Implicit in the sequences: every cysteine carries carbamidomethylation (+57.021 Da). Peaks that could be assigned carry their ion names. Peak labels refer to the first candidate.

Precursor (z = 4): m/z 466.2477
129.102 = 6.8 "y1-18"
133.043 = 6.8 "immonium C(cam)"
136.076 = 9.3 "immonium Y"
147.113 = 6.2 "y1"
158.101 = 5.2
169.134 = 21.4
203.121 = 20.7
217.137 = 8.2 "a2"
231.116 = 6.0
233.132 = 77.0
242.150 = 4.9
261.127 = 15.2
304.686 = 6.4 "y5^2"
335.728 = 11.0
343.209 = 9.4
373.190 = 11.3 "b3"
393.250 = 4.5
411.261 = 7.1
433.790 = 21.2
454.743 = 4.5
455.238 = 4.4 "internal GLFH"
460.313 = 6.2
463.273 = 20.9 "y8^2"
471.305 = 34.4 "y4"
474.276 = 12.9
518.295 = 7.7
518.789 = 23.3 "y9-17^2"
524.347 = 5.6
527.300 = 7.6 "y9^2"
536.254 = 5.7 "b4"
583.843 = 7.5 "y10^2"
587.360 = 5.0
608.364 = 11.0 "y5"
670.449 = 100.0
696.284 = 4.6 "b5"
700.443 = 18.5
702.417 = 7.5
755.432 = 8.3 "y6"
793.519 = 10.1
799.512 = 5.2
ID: MLQYCLQGLFHPARK (almost certain)
Modifications: only the fixed ones | Error: +6.7 ppm | Bond coverage: 9 of 14 | Protein match: Splicing factor 3B subunit 1 (SF3B1, O75533) | Residues: 1246-1260 | Observed mass: 1860.962 Da

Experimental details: The sample under study is from Homo sapiens. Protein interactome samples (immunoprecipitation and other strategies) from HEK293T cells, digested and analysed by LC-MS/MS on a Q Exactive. Conditions of this sample: strain: HEK293T; material: cells. Protein digestion was performed with trypsin. Method used for fragmentation: HCD.